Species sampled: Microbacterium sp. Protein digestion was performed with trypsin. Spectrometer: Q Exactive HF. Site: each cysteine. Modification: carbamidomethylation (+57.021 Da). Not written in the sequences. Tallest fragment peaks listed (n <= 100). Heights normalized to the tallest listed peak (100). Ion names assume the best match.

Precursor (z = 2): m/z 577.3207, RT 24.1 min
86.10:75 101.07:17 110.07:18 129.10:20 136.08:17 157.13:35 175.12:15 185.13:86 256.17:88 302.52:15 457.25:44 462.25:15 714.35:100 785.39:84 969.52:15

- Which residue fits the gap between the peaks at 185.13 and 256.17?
  Delta = 71.04; match: alanine (A) (residue mass 71.04).

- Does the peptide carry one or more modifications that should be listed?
  No reportable modification.

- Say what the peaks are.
  y1 = 175.12, y4 = 457.25, y7 = 714.35, y8 = 785.39, y10 = 969.52, b2 = 185.13, b3 = 256.17, a2 = 157.13, Imm-L/I = 86.10, Imm-Q = 101.07

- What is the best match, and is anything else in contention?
  LAALAGAEPQGR
Confidence: near certain

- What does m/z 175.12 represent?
  m/z 175.12 represents y1, namely the last residue (R), charge 1+.

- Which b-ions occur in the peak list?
  b2 and b3.